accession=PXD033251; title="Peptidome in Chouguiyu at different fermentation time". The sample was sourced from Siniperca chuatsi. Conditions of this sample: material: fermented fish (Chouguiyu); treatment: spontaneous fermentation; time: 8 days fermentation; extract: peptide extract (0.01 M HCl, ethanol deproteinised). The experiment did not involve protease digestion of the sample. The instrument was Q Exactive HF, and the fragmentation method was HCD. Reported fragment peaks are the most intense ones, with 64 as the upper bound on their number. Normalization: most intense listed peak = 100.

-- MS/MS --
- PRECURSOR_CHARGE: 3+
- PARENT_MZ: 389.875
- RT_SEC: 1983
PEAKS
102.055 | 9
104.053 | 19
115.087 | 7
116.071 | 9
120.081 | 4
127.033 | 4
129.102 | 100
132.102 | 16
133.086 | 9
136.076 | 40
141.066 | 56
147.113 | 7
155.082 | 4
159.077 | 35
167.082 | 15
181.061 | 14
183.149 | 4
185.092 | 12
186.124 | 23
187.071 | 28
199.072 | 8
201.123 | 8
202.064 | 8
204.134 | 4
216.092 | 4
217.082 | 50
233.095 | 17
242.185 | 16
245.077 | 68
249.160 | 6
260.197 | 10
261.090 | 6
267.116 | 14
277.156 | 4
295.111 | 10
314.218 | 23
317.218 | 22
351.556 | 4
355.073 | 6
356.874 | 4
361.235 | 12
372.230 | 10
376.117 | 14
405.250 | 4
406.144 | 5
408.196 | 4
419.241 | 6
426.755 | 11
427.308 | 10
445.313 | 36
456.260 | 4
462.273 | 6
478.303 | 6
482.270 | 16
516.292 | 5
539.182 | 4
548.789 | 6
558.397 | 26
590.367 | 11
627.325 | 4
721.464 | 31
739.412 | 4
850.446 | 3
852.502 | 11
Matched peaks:
| m/z | ion |
|---|---|
| 102.055 | imm(E) |
| 104.053 | imm(M) |
| 132.102 | y1 |
| 136.076 | imm(Y) |
| 159.077 | a2 |
| 187.071 | b2 |
| 242.185 | y2-H2O |
| 260.197 | y2 |
| 314.218 | int. KGK |
| 317.218 | y3 |
| 361.235 | y6^2+ |
| 376.117 | int. DEM |
| 405.250 | int. YLK |
| 408.196 | int. MYL |
| 426.755 | y7^2+ |
| 445.313 | y4 |
| 462.273 | int. YLKG |
| 482.270 | y8-H2O^2+ |
| 539.182 | int. DEMY |
| 548.789 | y9^2+ |
| 558.397 | y5 |
| 721.464 | y6 |
| 852.502 | y7 |
Putative IDs:
1) ADEMYLKGKL | 99%
Formula: C52H86N12O16S | Bonds covered: 9 of 9 | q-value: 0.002 | Measured neutral mass: 1166.603 Da | Order not fixed by the main ion series: none